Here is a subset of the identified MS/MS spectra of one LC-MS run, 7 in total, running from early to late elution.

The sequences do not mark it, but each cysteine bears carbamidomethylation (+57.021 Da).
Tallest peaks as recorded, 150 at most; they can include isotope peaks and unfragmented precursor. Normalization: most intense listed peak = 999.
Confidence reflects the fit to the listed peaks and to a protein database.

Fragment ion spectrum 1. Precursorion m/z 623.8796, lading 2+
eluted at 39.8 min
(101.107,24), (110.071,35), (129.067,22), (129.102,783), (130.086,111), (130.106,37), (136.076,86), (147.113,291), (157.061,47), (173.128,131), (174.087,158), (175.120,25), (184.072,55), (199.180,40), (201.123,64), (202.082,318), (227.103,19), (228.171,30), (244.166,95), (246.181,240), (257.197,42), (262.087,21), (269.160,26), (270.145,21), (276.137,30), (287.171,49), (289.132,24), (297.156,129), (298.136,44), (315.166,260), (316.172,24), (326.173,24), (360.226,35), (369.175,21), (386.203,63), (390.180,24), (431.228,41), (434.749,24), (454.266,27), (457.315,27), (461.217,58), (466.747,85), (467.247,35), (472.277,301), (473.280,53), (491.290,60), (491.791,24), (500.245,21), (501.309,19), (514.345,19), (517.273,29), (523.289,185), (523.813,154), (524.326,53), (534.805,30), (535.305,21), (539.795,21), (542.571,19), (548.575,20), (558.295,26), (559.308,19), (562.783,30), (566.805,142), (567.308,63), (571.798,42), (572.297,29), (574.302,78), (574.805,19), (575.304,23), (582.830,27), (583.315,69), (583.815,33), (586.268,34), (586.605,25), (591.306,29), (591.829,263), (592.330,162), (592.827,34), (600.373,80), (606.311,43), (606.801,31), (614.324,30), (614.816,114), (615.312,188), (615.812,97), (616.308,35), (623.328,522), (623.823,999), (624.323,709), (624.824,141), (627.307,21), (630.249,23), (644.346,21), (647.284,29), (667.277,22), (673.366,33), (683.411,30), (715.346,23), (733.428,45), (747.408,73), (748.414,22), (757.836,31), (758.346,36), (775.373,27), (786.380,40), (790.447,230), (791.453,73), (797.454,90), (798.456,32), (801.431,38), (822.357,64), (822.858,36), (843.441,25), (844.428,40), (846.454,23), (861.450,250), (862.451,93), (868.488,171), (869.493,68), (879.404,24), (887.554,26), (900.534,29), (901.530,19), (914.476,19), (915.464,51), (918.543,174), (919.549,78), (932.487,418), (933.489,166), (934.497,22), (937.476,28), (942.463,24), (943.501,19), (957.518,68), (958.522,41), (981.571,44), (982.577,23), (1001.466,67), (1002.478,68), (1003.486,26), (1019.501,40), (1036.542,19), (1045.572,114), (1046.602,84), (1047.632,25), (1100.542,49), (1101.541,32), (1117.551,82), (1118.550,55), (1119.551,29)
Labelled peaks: 147.113 [y1] | 246.181 [y2] | 360.226 [y3] | 733.428 [y6] | 790.447 [y7] | 918.543 [y8] | 201.123 [b2] | 457.315 [b4] | 129.102 [y1-H2O] | 130.086 [y1-NH3] | 228.171 [y2-H2O] | 173.128 [a2] | 101.107 [imm. K] | 136.076 [imm. Y] | 130.106 [y1-H2O 13C] | 791.453 [y7 13C] | 919.549 [y8 13C]
Assignment: SLKKGPYINVK - 0.98
Modifications: none | Precursor neutral mass: 1245.745 Da | Order taken from the database: S1-L2, P6-I8
Probably mixed in: NSLANM[+15.9949]KPEVK [z=2] - 202.082 [b2] | 315.166 [b3] | 386.203 [b4] | 472.277 [y4] | 500.245 [b5] | 600.373 [y5] | 647.284 [b6] | 747.408 [y6] | 775.373 [b7] | 861.450 [y7] | 932.487 [y8] | 1045.572 [y9] | 1100.542 [b10]

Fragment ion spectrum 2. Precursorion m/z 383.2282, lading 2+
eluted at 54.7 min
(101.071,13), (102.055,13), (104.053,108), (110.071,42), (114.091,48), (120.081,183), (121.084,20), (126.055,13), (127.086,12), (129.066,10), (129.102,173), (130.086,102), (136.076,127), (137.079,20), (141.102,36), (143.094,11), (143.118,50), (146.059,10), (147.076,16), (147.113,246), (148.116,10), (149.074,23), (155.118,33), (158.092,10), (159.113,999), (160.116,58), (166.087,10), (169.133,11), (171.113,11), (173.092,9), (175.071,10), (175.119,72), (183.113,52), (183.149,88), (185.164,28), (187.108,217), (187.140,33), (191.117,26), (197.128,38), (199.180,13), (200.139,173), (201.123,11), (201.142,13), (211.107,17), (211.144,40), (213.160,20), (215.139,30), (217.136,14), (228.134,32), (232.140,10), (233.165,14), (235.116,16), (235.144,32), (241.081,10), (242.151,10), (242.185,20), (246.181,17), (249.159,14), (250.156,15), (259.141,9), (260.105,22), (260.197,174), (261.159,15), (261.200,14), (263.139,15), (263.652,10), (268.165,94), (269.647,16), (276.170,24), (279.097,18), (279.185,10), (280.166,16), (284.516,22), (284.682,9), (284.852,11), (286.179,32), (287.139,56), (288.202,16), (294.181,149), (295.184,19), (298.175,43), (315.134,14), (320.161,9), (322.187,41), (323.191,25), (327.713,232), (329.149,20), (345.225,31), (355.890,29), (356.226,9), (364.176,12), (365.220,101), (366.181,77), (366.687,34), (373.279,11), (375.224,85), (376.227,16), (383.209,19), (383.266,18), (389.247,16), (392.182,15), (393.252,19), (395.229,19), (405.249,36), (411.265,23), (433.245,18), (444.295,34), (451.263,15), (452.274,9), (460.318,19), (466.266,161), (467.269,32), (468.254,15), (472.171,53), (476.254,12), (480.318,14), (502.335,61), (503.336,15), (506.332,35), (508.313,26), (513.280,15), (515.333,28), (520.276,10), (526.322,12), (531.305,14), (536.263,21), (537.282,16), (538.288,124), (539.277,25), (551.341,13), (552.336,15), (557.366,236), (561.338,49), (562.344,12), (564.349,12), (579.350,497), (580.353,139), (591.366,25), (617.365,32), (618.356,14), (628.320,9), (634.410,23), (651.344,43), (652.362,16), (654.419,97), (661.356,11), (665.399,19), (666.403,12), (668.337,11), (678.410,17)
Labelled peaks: 147.113 [y1] | 294.181 [y2] | 365.220 [y3] | 466.266 [y4] | 579.350 [y5] | 187.108 [b2] | 129.102 [y1-H2O] | 130.086 [y1-NH3] | 276.170 [y2-H2O] | 561.338 [y5-H2O] | 159.113 [a2] | 173.092 [internal TA] | 185.164 [internal VL-CO] | 197.128 [internal LT-H2O] | 213.160 [internal VL] | 215.139 [internal LT] | 268.165 [internal LTA-H2O] | 286.179 [internal LTA] | 320.161 [internal TAF] | 433.245 [internal LTAF] | 120.081 [imm. F] | 121.084 [imm. F 13C] | 148.116 [y1 13C] | 160.116 [a2 13C] | 295.184 [y2 13C] | 467.269 [y4 13C] | 562.344 [y5-H2O 13C] | 580.353 [y5 13C]
Assignment: SVLTAFK - 0.95
Modifications: none | Precursor neutral mass: 764.442 Da | Order taken from the database: S1-V2

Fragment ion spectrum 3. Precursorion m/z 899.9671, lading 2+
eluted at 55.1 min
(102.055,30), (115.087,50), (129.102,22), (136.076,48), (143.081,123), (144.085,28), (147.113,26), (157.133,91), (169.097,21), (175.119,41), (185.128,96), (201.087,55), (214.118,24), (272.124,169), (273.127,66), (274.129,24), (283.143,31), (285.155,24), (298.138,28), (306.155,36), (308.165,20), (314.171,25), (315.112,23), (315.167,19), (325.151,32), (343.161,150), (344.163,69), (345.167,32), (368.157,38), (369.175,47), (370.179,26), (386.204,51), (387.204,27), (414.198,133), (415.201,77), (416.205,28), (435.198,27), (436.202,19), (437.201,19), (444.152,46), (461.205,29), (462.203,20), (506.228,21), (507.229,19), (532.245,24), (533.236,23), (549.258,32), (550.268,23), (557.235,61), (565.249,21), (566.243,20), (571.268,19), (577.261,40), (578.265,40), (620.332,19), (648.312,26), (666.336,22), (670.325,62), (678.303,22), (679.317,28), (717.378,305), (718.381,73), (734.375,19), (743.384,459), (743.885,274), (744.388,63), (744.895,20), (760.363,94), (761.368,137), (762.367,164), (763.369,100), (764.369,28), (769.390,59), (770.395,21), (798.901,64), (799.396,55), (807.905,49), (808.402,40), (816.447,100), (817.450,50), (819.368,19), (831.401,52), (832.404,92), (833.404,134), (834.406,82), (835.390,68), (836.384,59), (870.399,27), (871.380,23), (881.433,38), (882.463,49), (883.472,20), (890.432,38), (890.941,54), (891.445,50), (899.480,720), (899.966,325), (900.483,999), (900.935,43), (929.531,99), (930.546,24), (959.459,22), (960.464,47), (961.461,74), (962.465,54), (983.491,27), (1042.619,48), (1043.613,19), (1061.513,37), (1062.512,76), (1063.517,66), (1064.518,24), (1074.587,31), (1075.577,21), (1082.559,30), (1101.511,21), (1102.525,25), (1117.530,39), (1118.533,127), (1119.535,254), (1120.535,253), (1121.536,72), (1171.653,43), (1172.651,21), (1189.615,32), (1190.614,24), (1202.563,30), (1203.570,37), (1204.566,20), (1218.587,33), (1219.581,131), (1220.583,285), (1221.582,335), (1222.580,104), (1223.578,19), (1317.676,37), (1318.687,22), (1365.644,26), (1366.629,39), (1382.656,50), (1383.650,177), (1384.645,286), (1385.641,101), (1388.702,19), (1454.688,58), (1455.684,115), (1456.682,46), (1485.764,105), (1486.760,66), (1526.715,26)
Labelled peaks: 147.113 [y1] | 620.332 [y5] | 717.378 [y6] | 816.447 [y7] | 929.531 [y8] | 1042.619 [y9] | 1171.653 [y10] | 1388.702 [y12] | 1485.764 [y13] | 743.384 [y13^2] | 807.905 [y14^2] | 185.128 [b2] | 314.171 [b3] | 870.399 [b8] | 983.491 [b9] | 1082.559 [b10] | 129.102 [y1-H2O] | 734.375 [y13-H2O^2] | 798.901 [y14-H2O^2] | 157.133 [a2] | 899.966 [p^2] | 315.112 [internal PGC] | 444.152 [internal EPGC] | 557.235 [internal PGCEI] | 571.268 [internal PSKEE] | 670.325 [internal PGCEII] | 102.055 [imm. E] | 718.381 [y6 13C] | 743.885 [y13^2 13C] | 744.388 [y13^2 13C2] | 744.895 [y13^2 13C3] | 799.396 [y14-H2O^2 13C] | 808.402 [y14^2 13C] | 1043.613 [y9 13C] | 1172.651 [y10 13C] | 1486.760 [y13 13C]
Assignment: AIEPGCEIIVPSKEEK - 0.99
Modifications: only the fixed ones | Precursor neutral mass: 1797.920 Da | Order taken from the database: A1-I2, G5-C6, S12-E15
Probably mixed in: FYGLGADGTVGANKNSVK [z=2] - 817.450 [y8] | 1074.587 [y11] | 1189.615 [y12] | 1317.676 [y14]

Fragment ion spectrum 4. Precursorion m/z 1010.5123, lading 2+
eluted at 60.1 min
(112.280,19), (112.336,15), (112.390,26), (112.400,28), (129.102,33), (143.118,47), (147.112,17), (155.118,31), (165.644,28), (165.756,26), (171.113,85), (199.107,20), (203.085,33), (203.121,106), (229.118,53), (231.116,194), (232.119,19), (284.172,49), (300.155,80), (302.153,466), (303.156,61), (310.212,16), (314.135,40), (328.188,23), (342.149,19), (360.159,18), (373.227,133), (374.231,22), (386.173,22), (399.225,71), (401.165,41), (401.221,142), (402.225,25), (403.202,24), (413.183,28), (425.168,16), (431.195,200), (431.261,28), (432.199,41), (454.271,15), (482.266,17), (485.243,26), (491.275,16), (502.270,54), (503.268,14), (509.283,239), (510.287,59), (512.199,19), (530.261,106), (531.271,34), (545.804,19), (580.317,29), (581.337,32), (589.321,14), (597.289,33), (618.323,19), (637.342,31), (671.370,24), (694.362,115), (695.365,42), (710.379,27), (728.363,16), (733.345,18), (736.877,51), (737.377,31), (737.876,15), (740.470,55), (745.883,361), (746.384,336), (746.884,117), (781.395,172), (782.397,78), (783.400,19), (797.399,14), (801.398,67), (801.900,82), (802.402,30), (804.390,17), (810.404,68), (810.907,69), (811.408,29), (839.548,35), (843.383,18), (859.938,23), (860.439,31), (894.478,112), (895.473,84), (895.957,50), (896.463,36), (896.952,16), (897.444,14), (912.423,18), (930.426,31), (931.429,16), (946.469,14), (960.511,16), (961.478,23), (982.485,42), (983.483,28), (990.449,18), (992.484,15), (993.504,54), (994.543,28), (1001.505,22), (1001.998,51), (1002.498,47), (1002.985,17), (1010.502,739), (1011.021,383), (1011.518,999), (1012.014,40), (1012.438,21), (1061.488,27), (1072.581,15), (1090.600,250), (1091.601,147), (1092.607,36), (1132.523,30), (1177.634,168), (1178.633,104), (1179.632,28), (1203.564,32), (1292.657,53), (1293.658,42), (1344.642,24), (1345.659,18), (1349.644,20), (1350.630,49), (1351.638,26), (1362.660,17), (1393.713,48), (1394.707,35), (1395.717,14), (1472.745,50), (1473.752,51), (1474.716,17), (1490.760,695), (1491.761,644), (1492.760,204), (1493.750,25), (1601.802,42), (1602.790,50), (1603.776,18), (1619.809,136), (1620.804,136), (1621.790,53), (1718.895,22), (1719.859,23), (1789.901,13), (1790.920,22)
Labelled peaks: 147.112 [y1] | 284.172 [y2] | 509.283 [y5] | 580.317 [y6] | 637.342 [y7] | 694.362 [y8] | 781.395 [y9] | 894.478 [y10] | 1090.600 [y12] | 545.804 [y12^2] | 1177.634 [y13] | 589.321 [y13^2] | 1292.657 [y14] | 1393.713 [y15] | 1490.760 [y16] | 745.883 [y16^2] | 1619.809 [y17] | 810.404 [y17^2] | 859.938 [y18^2] | 1789.901 [y19] | 231.116 [b2] | 302.153 [b3] | 401.221 [b4] | 530.261 [b5] | 728.363 [b7] | 843.383 [b8] | 930.426 [b9] | 129.102 [y1-H2O] | 1072.581 [y12-H2O] | 1472.745 [y16-H2O] | 736.877 [y16-H2O^2] | 1601.802 [y17-H2O] | 801.398 [y17-H2O^2] | 203.121 [a2] | 373.227 [a4] | 502.270 [a5] | 1001.505 [p-H2O^2] | 1001.998 [p-NH3^2] | 143.118 [internal AV-CO] | 171.113 [internal AV] | 199.107 [internal PT] | 203.085 [internal MA] | 229.118 [internal VE] | 300.155 [internal AVE] | 310.212 [internal PVL] | 314.135 [internal PTD] | 401.165 [internal PTDS] | 431.195 [internal MAVE] | 597.289 [internal PTDSPV] | 232.119 [b2 13C] | 303.156 [b3 13C] | 374.231 [a4 13C] | 402.225 [b4 13C] | 432.199 [internal MAVE 13C] | 510.287 [y5 13C] | 695.365 [y8 13C] | 737.377 [y16-H2O^2 13C] | 737.876 [y16-H2O^2 13C2] | 746.384 [y16^2 13C] | 746.884 [y16^2 13C2] | 782.397 [y9 13C] | 783.400 [y9 13C2] | 801.900 [y17-H2O^2 13C] | 802.402 [y17-H2O^2 13C2] | 810.907 [y17^2 13C] | 811.408 [y17^2 13C2] | 860.439 [y18^2 13C] | 931.429 [b9 13C] | 1002.498 [p-NH3^2 13C] | 1091.601 [y12 13C] | 1092.607 [y12 13C2] | 1178.633 [y13 13C] | 1179.632 [y13 13C2] | 1293.658 [y14 13C] | 1394.707 [y15 13C] | 1395.717 [y15 13C2] | 1473.752 [y16-H2O 13C] | 1491.761 [y16 13C] | 1492.760 [y16 13C2] | 1620.804 [y17 13C]
Assignment: VMAVEPTDSPVLSGGAPGAHK - 0.99
Modifications: none | Precursor neutral mass: 2019.010 Da | Order taken from the database: V1-M2, P10-V11, P17-A19

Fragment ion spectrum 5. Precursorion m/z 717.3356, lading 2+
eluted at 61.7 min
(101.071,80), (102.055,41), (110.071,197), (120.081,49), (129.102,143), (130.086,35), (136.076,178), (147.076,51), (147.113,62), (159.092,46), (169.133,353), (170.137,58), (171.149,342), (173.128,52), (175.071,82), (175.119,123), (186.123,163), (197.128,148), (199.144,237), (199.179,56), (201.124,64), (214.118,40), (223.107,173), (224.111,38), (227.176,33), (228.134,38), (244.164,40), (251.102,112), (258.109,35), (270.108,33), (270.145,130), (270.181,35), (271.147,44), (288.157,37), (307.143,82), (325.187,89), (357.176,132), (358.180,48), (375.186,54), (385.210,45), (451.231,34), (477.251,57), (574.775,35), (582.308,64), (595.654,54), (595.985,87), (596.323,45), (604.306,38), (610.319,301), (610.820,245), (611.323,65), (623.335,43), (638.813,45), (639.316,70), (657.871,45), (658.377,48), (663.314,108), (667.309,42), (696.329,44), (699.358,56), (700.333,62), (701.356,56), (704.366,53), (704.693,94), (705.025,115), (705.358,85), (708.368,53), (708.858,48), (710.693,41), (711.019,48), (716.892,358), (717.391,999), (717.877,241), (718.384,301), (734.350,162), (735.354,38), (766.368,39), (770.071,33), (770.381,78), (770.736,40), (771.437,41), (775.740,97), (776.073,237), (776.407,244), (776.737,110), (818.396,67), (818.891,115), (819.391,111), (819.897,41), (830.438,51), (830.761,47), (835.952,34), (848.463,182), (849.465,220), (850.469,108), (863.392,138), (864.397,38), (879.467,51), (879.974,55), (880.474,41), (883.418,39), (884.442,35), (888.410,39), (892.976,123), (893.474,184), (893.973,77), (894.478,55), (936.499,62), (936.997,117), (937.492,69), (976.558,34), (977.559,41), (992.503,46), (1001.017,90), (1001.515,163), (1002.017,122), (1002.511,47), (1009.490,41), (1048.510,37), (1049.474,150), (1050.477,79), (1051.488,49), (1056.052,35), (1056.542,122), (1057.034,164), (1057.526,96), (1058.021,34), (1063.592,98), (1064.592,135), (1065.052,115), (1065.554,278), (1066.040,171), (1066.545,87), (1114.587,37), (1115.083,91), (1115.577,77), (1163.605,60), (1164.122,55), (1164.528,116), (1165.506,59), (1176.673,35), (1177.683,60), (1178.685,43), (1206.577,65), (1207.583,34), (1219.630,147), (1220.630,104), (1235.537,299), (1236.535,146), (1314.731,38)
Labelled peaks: 147.113 [y1] | 307.143 [y2] | 477.251 [y4] | 663.314 [y6] | 734.350 [y7] | 863.392 [y8] | 1049.474 [y9] | 1235.537 [y11] | 199.144 [b2] | 270.181 [b3] | 385.210 [b4] | 700.333 [b6] | 129.102 [y1-H2O] | 130.086 [y1-NH3] | 171.149 [a2] | 102.055 [imm. E] | 159.092 [imm. W] | 735.354 [y7 13C] | 864.397 [y8 13C] | 1050.477 [y9 13C] | 1051.488 [y9 13C2] | 1236.535 [y11 13C]
Assignment: VVADWEAGEGICK - 0.90
Modifications: only the fixed ones | Precursor neutral mass: 1432.657 Da | Order taken from the database: G8-E9, G10-I11
Probably mixed in: SSISYPVQENSEVQHLSKPQVSVYR [z=4] - 175.071 [b2] | 175.119 [y1] | 288.157 [b3] | 375.186 [b4] | 848.463 [y7] | 976.558 [y8] | 1063.592 [y9] | 1176.673 [y10]

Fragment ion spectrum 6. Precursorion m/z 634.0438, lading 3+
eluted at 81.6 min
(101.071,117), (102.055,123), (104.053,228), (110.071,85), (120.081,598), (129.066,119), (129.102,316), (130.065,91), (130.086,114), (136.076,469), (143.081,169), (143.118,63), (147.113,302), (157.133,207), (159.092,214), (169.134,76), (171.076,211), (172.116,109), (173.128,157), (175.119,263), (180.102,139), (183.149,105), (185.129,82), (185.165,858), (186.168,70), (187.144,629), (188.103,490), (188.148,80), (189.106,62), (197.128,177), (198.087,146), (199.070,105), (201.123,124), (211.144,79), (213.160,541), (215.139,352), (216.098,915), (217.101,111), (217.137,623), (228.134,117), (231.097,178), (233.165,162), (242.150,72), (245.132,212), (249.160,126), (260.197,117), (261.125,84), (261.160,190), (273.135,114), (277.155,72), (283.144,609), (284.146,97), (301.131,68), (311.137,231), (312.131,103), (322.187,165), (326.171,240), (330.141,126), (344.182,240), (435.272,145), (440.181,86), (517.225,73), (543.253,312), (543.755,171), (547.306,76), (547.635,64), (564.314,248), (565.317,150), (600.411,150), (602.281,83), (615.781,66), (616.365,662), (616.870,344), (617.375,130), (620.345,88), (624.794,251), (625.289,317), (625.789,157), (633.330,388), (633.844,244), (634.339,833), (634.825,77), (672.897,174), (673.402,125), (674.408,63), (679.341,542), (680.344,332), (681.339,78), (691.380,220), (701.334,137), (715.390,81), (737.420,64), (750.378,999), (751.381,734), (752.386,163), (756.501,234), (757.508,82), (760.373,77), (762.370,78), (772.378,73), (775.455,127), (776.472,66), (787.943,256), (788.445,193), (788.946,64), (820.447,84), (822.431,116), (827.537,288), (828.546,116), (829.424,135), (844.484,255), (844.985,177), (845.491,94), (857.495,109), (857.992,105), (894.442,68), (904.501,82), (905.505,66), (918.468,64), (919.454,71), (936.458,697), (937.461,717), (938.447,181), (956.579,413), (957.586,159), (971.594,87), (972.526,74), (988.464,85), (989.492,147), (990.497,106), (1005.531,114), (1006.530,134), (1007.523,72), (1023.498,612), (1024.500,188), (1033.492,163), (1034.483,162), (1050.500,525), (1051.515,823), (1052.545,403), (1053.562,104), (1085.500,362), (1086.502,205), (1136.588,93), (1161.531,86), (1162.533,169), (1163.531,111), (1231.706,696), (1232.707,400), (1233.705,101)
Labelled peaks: 147.113 [y1] | 260.197 [y2] | 187.144 [y3^2] | 971.594 [y9] | 1231.706 [y11] | 672.897 [y12^2] | 737.420 [y13^2] | 787.943 [y14^2] | 844.484 [y15^2] | 213.160 [b2] | 129.102 [y1-H2O] | 130.086 [y1-NH3] | 185.165 [a2] | 326.171 [internal ITE-H2O] | 344.182 [internal ITE] | 102.055 [imm. E] | 136.076 [imm. Y] | 186.168 [a2 13C] | 673.402 [y12^2 13C] | 788.445 [y14^2 13C] | 788.946 [y14^2 13C2] | 844.985 [y15^2 13C] | 845.491 [y15^2 13C2] | 1232.707 [y11 13C] | 1233.705 [y11 13C2]
Assignment: IVITEIPYGVNKAELIK - 0.99
Modifications: none | Precursor neutral mass: 1899.110 Da | Order taken from the database: I1-V2, P7-Y8, G9-E14
Probably mixed in: NTNWADEIFR [z=2] - 175.119 [y1] | 216.098 [b2] | 322.187 [y2] | 330.141 [b3] | 435.272 [y3] | 564.314 [y4] | 679.341 [y5] | 750.378 [y6] | 936.458 [y7] | 1050.500 [y8]

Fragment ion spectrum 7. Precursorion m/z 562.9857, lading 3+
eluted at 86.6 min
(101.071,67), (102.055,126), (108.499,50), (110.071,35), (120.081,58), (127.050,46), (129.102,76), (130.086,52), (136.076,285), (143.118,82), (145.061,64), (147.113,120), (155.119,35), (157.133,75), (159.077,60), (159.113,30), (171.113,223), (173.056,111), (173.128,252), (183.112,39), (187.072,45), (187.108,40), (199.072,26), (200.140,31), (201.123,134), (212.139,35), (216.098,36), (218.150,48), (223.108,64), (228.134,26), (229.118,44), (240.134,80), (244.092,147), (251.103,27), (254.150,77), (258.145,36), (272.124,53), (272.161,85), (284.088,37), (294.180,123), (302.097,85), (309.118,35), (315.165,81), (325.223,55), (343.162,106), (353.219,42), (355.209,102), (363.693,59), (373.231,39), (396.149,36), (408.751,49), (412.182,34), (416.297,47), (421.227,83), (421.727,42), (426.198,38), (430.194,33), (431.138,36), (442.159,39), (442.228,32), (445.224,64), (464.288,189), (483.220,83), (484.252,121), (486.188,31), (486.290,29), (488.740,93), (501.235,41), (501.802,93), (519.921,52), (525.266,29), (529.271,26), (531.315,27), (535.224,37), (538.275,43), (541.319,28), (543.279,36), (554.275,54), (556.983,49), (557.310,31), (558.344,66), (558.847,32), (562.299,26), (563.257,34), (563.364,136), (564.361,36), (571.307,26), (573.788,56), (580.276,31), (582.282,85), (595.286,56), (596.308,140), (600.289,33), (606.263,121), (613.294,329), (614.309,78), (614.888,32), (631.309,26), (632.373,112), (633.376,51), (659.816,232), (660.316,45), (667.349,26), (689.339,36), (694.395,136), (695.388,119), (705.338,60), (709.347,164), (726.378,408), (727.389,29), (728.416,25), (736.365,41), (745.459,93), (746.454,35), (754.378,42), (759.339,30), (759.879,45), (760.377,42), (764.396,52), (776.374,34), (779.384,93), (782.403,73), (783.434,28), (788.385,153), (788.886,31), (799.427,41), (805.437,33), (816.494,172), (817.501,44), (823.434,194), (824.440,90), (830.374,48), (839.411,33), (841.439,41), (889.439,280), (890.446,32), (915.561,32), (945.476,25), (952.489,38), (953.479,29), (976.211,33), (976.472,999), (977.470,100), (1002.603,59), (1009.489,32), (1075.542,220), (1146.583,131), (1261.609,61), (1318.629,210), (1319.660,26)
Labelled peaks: 147.113 [y1] | 416.297 [y3] | 632.373 [y5] | 745.459 [y6] | 373.231 [y6^2] | 816.494 [y7] | 408.751 [y7^2] | 915.561 [y8] | 1002.603 [y9] | 501.802 [y9^2] | 558.344 [y10^2] | 614.888 [y11^2] | 216.098 [b2] | 129.102 [y1-H2O] | 130.086 [y1-NH3] | 200.140 [y3-NH3^2] | 199.072 [b2-NH3] | 442.159 [b4-NH3] | 667.349 [b6-H2O] | 754.378 [b7-H2O] | 101.071 [a1] | 556.983 [p-H2O^3] | 557.310 [p-NH3^3] | 558.847 [y10^2 13C] | 633.376 [y5 13C] | 817.501 [y7 13C]
Assignment: QSQDLLSVAITDLRK - 0.90
Modifications: none | Precursor neutral mass: 1685.935 Da | Order taken from the database: Q1-S2, Q3-D4, T11-D12, L13-R14

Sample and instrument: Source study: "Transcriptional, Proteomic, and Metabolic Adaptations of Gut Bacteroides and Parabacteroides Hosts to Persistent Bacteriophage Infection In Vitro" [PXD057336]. Proteolysis: trypsin. Instrument: Orbitrap Exploris 480; fragmentation: HCD.